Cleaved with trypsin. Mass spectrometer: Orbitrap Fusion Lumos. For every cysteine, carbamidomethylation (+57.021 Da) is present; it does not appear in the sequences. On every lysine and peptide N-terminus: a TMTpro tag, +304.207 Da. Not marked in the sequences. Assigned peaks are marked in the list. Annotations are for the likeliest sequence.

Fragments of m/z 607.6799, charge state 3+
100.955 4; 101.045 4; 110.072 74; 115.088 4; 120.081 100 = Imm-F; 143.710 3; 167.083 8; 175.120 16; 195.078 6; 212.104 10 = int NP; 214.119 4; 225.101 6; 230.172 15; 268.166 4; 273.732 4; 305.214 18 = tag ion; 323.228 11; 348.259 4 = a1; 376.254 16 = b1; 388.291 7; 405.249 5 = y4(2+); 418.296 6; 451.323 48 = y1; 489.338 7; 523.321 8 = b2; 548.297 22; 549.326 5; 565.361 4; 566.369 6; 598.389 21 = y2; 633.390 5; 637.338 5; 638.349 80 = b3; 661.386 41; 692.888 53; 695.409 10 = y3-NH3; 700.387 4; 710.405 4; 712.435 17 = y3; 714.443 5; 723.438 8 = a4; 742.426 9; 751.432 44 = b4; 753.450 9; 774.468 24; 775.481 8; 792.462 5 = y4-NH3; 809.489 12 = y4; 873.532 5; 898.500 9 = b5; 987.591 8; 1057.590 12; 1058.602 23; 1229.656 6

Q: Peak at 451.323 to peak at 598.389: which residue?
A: For a gap of 147.066, the match is phenylalanine (F), with residue mass 147.068.

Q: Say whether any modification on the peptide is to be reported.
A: No reportable modification.

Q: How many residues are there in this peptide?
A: Residue count: 10.

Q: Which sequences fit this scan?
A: AFDLFNPNFK (prob. 0.99)

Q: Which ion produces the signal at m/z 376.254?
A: The peak at m/z 376.254 is the ion b1, which here means the first residue (A), charge 1+.

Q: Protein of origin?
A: Small ribosomal subunit protein mS23 (Mrps23, Q8VE22), residues 84 to 93.

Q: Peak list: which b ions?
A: b1, b2, b3, b4 and b5.